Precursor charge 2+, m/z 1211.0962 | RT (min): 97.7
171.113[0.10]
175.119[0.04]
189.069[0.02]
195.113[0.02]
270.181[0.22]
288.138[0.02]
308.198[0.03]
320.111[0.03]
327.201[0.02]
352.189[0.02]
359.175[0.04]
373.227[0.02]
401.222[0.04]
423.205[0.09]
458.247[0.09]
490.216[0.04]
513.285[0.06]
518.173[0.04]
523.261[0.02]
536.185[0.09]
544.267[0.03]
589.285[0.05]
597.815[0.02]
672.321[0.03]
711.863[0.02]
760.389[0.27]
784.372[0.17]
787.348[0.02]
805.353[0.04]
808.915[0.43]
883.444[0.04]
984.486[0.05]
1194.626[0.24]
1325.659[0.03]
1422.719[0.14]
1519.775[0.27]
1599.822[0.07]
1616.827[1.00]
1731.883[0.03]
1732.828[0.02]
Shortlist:
#1 AVVMGMTDPPPMPLTVGGFYNAR, near certain, 99%
Mods: none; Monoisotopic mass: 2420.1691 Da; Share of listed intensity explained: 88%; Backbone bonds with an ion: 15 of 22; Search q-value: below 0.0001; Protein: Beta-ketoacyl synthase family protein (MXAN_5868, Q1D018); Residues: 299-321; Order not fixed by the main ion series: A1-V2, T7-D8, P13-L14, G17-F19, Y20-A22
Matched peaks:
171.113[0.10] (b_2)
175.119[0.04] (y_1)
189.069[0.02] (int. MG)
195.113[0.02] (int. PP)
270.181[0.22] (b_3)
288.138[0.02] (int. VMG)
308.198[0.03] (unassigned)
320.111[0.03] (int. MGM)
327.201[0.02] (unassigned)
352.189[0.02] (unassigned)
359.175[0.04] (unassigned)
373.227[0.02] (a_4)
401.222[0.04] (b_4)
423.205[0.09] (int. PPPM)
458.247[0.09] (b_5)
490.216[0.04] (unassigned)
513.285[0.06] (unassigned)
518.173[0.04] (unassigned)
523.261[0.02] (y_4)
536.185[0.09] (unassigned)
544.267[0.03] (unassigned)
589.285[0.05] (b_6)
597.815[0.02] (y_11 2+)
672.321[0.03] (b_7-H2O)
711.863[0.02] (y_13 2+)
760.389[0.27] (y_14 2+)
784.372[0.17] (y_7)
787.348[0.02] (b_8-H2O)
805.353[0.04] (b_8)
808.915[0.43] (y_15 2+)
883.444[0.04] (y_8)
984.486[0.05] (y_9)
1194.626[0.24] (y_11)
1325.659[0.03] (y_12)
1422.719[0.14] (y_13)
1519.775[0.27] (y_14)
1599.822[0.07] (unassigned)
1616.827[1.00] (y_15)
1731.883[0.03] (unassigned)
1732.828[0.02] (unassigned)

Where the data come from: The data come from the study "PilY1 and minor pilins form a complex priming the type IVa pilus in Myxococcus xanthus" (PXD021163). The specimen is from Myxococcus xanthus DK 1622. Conditions of this sample: strain: DK1622 derivative. Protease: trypsin. MS used: Q Exactive.